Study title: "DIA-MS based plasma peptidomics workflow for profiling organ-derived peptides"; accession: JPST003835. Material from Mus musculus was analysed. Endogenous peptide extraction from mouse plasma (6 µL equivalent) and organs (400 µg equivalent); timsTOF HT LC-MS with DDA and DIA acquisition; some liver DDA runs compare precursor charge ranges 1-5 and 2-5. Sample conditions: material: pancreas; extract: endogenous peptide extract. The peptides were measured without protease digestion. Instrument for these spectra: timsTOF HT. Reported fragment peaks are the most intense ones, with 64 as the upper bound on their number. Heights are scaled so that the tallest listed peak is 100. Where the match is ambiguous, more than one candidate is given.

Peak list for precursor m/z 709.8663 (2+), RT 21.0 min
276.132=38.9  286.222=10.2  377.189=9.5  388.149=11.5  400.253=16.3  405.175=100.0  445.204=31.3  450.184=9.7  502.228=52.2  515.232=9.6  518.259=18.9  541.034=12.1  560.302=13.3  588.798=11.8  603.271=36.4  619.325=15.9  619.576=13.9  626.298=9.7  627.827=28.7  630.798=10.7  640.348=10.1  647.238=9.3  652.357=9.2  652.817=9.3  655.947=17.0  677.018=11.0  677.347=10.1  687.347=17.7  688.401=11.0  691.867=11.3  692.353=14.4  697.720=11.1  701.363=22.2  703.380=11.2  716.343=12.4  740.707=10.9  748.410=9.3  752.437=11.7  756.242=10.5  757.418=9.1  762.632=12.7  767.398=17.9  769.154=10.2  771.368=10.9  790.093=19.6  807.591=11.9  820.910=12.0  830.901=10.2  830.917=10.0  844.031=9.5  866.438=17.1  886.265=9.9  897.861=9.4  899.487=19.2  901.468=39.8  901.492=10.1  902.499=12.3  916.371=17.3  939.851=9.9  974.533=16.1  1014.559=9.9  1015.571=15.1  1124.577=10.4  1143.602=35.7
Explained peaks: 445.20 (y4) | 502.23 (y5) | 603.27 (y6) | 716.34 (y7) | 901.47 (y9) | 1014.56 (y10) | 1143.60 (y11) | 276.13 (b2) | 405.18 (b3) | 518.26 (b4) | 703.38 (b6) | 974.53 (b9) | 388.15 (b3-NH3) | 899.49 (b8-H2O) | 627.83 (b12-H2O++) | 377.19 (a3) | 701.36 (prec-NH3++) | 400.25 (internal GKLT)
Rank 1: FQELGKLTGPSNQ
Probability: 99%
Elemental formula: C62H99N17O21
Theoretical neutral mass: 1417.7201 Da
Backbone bonds with an ion: 7 of 12
Species: Mus musculus